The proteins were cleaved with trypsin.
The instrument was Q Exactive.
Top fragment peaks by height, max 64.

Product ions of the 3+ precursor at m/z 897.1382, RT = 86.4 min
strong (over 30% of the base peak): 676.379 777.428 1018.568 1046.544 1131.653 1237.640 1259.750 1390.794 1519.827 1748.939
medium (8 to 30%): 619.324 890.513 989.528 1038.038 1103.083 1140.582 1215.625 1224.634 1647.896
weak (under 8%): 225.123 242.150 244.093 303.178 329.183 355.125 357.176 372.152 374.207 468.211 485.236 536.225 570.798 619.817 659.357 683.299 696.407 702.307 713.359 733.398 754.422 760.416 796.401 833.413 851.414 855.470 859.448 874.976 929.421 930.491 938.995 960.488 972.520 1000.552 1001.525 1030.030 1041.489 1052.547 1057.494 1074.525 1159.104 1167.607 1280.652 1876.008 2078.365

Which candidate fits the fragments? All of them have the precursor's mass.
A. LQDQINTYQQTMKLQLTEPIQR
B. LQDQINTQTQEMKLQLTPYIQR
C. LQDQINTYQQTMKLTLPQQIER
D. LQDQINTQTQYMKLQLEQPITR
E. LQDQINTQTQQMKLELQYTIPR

Answer: B (LQDQINTQTQEMKLQLTPYIQR).

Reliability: firm, 99%
Peak assignments: y2 at 303.178, y5 at 676.379, y6 at 777.428, y7 at 890.513, y8 at 1018.568, y9 at 1131.653, y10 at 1259.750, y11 at 1390.794, y12 at 1519.827, y12 2+ at 760.416, y13 at 1647.896, y14 at 1748.939, y14 2+ at 874.976, y15 2+ at 938.995, y16 2+ at 989.528, y17 2+ at 1046.544, y18 2+ at 1103.083, y20 2+ at 1224.634, y21 3+ at 859.448, b2 at 242.150, b3 at 357.176, b4 at 485.236, y5-NH3 at 659.357, y8-H2O at 1000.552, y15-NH3 2+ at 930.491, y17-NH3 2+ at 1038.038, y20-H2O 2+ at 1215.625, b2-NH3 at 225.123, b4-NH3 at 468.211, a3 at 329.183, int(QD) at 244.093, int(QDQ) at 372.152, int(PYI) at 374.207